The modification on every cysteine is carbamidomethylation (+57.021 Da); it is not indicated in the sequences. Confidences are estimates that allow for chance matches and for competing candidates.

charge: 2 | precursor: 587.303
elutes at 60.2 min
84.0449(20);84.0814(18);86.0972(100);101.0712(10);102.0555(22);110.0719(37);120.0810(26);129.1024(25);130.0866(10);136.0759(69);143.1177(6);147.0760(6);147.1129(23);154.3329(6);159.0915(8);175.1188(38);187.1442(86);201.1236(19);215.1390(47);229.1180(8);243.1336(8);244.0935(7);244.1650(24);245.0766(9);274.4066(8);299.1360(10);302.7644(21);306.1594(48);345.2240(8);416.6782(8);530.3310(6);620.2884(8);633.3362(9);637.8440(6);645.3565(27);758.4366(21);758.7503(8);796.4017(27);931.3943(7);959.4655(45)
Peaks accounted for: 86.10 = Imm-L/I, 136.08 = Imm-Y, 175.12 = y_1, 187.14 = a_2, 201.12 = internal LD-CO, 215.14 = b_2, 229.12 = internal LD, 306.16 = y_2, 633.34 = y_5, 796.40 = y_6, 959.47 = y_7
Possible peptides:
1. TLYYVLDMR	0.99
Modifications: none | Explained intensity: 55% | Backbone bonds with an ion: 5 of 8 | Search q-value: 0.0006 | Source protein: LD08826p (Dmel\CG12935, Q7JW07) | Order not fixed by the main ion series: T1-L2, V5-D7

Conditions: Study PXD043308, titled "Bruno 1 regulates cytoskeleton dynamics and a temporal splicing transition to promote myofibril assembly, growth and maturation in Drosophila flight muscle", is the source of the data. The material is from Drosophila melanogaster. Sample conditions: material: flight muscle. Digestion was done with trypsin. Precursors were fragmented using HCD; instrument: Q Exactive HF.